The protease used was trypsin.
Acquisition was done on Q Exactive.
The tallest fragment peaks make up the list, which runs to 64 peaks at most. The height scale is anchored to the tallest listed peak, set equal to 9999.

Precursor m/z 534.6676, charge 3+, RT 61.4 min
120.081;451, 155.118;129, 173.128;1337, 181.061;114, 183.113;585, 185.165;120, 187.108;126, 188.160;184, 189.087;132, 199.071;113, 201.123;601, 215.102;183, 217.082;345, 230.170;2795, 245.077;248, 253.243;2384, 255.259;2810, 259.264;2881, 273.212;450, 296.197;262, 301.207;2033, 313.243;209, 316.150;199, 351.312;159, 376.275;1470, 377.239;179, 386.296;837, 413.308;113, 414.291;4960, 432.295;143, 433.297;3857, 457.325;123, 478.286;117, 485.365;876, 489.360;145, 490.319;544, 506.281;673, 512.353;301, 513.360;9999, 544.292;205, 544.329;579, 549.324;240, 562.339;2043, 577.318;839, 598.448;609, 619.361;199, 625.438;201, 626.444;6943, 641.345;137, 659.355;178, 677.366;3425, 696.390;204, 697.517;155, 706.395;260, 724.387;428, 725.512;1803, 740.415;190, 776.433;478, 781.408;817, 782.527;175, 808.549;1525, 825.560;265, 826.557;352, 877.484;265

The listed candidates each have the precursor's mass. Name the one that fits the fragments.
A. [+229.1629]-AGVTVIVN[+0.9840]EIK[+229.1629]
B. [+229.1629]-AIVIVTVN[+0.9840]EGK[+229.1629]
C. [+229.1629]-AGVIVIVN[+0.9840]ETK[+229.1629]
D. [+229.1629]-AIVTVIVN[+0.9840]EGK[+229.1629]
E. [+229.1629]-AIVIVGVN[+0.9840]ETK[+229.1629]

[+229.1629]-AIVIVTVN[+0.9840]EGK[+229.1629], labeled B. In terms of matched b and y ions, the counts are 3 for A, 12 for B, 3 for C, 9 for D and 8 for E.

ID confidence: high
Assigned peaks: {"173.128": "int VT-CO", "183.113": "int VT-H2O", "187.108": "int VN[+0.9840]-CO", "201.123": "int VT", "215.102": "int VN[+0.9840]", "217.082": "int N[+0.9840]E-CO", "230.170": "whole tag", "245.077": "int N[+0.9840]E", "273.212": "a1", "301.207": "b1", "316.150": "int TVN[+0.9840]", "376.275": "y1", "386.296": "a2", "414.291": "b2", "433.297": "y2", "485.365": "a3", "513.360": "b3", "544.329": "y3-H2O", "562.339": "y3", "598.448": "a4", "626.444": "b4", "659.355": "y4-H2O", "677.366": "y4", "697.517": "a5", "725.512": "b5", "776.433": "y5", "808.549": "b6-H2O", "826.557": "b6", "877.484": "y6"}